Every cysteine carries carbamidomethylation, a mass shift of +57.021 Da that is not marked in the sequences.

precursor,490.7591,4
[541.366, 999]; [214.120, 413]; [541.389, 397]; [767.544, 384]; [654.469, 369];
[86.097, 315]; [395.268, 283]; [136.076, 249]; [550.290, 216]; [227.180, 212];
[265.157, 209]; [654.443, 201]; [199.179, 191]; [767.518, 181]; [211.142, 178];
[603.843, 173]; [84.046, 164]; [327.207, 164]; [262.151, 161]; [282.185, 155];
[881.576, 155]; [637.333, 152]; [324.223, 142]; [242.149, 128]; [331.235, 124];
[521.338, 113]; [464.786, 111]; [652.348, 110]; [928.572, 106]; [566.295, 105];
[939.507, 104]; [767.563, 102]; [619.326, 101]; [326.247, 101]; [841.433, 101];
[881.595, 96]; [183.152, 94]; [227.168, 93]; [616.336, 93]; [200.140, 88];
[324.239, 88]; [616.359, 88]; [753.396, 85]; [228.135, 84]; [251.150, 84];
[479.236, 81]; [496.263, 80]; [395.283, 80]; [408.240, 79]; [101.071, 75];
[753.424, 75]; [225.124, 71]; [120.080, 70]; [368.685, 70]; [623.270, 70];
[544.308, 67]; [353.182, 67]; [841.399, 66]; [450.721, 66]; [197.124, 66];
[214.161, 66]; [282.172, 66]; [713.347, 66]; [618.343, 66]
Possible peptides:
1) IHPMAYQLQLQAASNFK (prob. 0.90)
Modifications: none | Molecular formula: C89H138N24O24S | Monoisotopic mass: 1959.0037 Da | Precursor mass error: +1.9 ppm | Matched intensity: 18% | Bond coverage: 7 of 16 | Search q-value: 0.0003 | Protein: Casein kinase II subunit beta (CSNK2B, P67870) | Residues: 192-208 | Observed mass: 1959.007 Da | Order not fixed by the main ion series: I1-H2, P3-M4, L8-Q11, A13-K17
Interpreted peaks: y5 566.295, y6 +A 637.333, b2 +IH 251.150, b4 +PM 479.236, b5 +A 550.290, b6 +Y 713.347, b7 +Q 841.399, y6-H2O 619.326, imm. Q-NH3 84.046, imm. L/I 86.097, imm. Q 101.071, imm. F 120.080, imm. Y 136.076

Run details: The sample was obtained from Homo sapiens. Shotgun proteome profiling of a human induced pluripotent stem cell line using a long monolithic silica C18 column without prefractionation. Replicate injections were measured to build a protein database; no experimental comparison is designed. The sample: material: induced pluripotent stem cells; strain: 32R1-P32. The protein sample was treated with trypsin for digestion. Measurements were performed with TripleTOF 5600 as the instrument.